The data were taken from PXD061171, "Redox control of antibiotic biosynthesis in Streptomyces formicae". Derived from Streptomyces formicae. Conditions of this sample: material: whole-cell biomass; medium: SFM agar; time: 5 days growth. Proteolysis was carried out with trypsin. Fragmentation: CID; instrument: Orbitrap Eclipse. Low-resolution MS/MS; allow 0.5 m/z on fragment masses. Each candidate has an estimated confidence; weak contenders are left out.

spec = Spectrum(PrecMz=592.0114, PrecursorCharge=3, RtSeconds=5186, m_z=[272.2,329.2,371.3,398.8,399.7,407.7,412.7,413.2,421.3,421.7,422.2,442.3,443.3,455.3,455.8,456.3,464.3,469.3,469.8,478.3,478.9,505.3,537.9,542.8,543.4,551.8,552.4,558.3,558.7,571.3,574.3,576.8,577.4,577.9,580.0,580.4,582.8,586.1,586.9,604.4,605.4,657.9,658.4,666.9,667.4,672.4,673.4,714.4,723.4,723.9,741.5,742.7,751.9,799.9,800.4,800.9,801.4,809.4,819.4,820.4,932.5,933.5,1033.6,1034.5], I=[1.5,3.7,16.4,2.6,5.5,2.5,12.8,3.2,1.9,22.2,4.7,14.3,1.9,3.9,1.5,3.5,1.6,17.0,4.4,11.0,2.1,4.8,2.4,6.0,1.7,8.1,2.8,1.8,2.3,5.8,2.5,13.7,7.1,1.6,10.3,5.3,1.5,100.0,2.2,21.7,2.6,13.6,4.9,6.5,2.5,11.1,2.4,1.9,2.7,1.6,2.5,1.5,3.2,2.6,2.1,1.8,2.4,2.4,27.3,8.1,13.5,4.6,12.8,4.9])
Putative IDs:
1) [TMTpro]-SIVHTLFTEIGPR, probability 0.99
PTMs: a TMTpro tag on the N-terminus | Precursor error: +0.8 ppm | Measured neutral mass: 1773.012 Da | Residues the ladder does not order: S1-I2
Matched peaks: [(272.2, "y2+"), (329.2, "y3+"), (371.3, "b4++"), (421.7, "b5++"), (442.3, "y4+"), (443.3, "y4+ 13C"), (469.3, "b6-H2O++"), (478.3, "b6++"), (505.3, "b2+"), (551.8, "b7++"), (571.3, "y5+"), (576.8, "y10-H2O++"), (604.4, "b3+"), (605.4, "b3+ 13C"), (657.9, "b9-H2O++"), (666.9, "b9++"), (672.4, "y6+"), (673.4, "y6+ 13C"), (741.5, "b4+"), (751.9, "b11++"), (800.4, "b12++"), (801.4, "y7-H2O+"), (819.4, "y7+"), (820.4, "y7+ 13C"), (932.5, "y8+"), (933.5, "y8+ 13C"), (1033.6, "y9+"), (1034.5, "y9+ 13C")]